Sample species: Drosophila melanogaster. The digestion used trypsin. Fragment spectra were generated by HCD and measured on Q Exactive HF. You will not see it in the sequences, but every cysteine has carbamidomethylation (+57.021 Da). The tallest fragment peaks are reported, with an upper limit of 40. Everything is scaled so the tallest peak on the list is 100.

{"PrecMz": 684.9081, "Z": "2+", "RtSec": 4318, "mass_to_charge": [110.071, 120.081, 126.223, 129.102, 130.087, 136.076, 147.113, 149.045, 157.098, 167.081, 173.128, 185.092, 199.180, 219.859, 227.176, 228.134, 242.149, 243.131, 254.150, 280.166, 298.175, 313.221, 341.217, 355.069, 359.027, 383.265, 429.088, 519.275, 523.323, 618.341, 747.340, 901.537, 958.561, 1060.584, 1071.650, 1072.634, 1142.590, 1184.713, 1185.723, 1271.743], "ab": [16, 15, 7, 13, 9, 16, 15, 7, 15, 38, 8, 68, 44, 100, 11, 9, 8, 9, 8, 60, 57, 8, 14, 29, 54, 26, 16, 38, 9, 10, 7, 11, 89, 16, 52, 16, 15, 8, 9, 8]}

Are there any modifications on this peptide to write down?
None.

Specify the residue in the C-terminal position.
Lysine, symbol K.

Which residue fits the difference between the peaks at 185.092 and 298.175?
Peak-to-peak difference 113.083; matches leucine or isoleucine (L/I), residue mass 113.084.

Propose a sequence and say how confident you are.
PSIIGGLIVSIGDK
Certainty: very strong

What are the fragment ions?
958.561 y10
185.092 b2
280.166 b3-18
298.175 b3
1071.650 y11
199.180 int. II-28
167.081 b2-18
519.275 y5
383.265 int. GLIV
147.113 y1
157.098 a2
341.217 int. IIGG
129.102 y1-18
901.537 y9
227.176 int. II
618.341 y6
228.134 int. IGG
1185.723 y12 13C
130.087 y1-17
1184.713 y12
1271.743 y13

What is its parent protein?
ATP synthase subunit O, mitochondrial (ATPsynO, Q24439), residues 175 to 188 (shared; other genes: 1).

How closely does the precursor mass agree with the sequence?
Since the calculated m/z is 684.9085, the error works out to -0.6 ppm.